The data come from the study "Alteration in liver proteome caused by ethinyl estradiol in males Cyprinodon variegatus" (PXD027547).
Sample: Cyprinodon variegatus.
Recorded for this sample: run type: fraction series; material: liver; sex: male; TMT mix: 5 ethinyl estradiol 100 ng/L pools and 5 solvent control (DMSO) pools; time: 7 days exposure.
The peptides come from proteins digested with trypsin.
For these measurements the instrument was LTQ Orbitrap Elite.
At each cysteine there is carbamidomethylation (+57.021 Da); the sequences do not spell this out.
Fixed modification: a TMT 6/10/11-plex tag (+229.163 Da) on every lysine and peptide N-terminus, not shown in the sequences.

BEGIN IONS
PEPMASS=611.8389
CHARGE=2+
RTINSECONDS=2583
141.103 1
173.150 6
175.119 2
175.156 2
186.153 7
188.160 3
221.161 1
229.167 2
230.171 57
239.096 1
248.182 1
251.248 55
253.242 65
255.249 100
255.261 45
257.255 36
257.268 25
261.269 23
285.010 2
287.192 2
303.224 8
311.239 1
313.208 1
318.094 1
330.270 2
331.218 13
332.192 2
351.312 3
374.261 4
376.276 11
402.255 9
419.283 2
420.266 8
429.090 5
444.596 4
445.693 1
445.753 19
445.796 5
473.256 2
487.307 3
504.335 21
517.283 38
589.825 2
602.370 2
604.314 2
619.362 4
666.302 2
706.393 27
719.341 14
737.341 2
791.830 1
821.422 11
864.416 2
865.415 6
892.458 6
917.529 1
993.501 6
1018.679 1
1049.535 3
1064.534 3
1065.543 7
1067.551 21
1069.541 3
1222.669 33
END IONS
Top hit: TAN[Deamidated]SDQK [99%]
Precursor error: +2.1 ppm; Observed mass: 1221.663 Da; Order not shown by the fragments: none
Explained peaks:
y1: 376.276
y2: 504.335
y3: 619.362
y4: 706.393
y5: 821.422
y6: 892.458
b1: 331.218
b2: 402.255
b3: 517.283
b4: 604.314
b5: 719.341
y2-NH3: 487.307
a1: 303.224
a2: 374.261
precursor: 1222.669
N[Deamidated]SD internal: 318.094
tag ion: 230.171